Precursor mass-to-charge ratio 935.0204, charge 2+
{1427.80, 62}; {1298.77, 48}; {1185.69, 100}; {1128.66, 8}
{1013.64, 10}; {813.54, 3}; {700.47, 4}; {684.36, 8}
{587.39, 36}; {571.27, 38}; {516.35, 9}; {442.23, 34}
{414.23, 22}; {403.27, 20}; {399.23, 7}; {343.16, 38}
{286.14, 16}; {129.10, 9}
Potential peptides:
#1 GDLGVEIGDAELIAIQKK, near certain, 99%
Modifications: none; Error: +0.4 ppm; Share of listed intensity explained: 100%; Bond coverage: 12 of 17; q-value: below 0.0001; Taxon: Pseudomonas putida; Measured neutral mass: 1868.026 Da
Fragment matches: 129.10 -> y1-H2O+; 286.14 -> b3+; 343.16 -> b4+; 399.23 -> internal LGVE; 403.27 -> y3+; 414.23 -> a5+; 442.23 -> b5+; 516.35 -> y4+; 571.27 -> b6+; 587.39 -> y5+; 684.36 -> b7+; 700.47 -> y6+; 813.54 -> y7+; 1013.64 -> y9+; 1128.66 -> y10+; 1185.69 -> y11+; 1298.77 -> y12+; 1427.80 -> y13+

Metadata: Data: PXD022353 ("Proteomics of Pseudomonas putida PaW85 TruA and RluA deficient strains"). The sample derives from Pseudomonas putida KT2440. The sample: strain: PaW85 (KT2440 isogenic); material: whole cells; genotype: rluA deletion; medium: M9 glucose + casamino acids; time: mid-log phase. Enzyme: trypsin. MS instrument: LTQ Orbitrap XL.